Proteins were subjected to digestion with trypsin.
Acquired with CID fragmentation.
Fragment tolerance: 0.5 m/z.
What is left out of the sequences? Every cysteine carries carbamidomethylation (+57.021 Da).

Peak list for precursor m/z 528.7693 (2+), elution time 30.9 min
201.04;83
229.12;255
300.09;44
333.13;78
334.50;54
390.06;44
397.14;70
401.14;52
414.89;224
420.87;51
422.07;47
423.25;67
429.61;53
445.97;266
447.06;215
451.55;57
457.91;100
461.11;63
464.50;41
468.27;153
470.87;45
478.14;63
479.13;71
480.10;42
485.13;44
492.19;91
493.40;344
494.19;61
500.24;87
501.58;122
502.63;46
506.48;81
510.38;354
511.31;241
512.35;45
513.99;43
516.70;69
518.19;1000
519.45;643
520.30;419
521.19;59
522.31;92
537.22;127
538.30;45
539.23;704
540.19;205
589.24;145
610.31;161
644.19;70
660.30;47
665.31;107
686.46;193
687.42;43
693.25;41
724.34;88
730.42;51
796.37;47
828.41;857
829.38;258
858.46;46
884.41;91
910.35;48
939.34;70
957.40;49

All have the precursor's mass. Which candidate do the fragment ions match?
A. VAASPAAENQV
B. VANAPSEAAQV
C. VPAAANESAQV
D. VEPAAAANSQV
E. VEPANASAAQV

The answer is D. Matching the b and y ions to the spectrum gives 2 for A, 3 for B, 2 for C, 14 for D and 7 for E.

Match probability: 99%
Ions assigned: 333.13 [y3] | 518.19 [y5] | 589.24 [y6] | 660.30 [y7] | 828.41 [y9] | 957.40 [y10] | 229.12 [b2] | 397.14 [b4] | 468.27 [b5] | 539.23 [b6] | 610.31 [b7] | 724.34 [b8] | 500.24 [y5-H2O] | 201.04 [a2] | 519.45 [prec-H2O^2] | 540.19 [b6+i] | 829.38 [y9+i]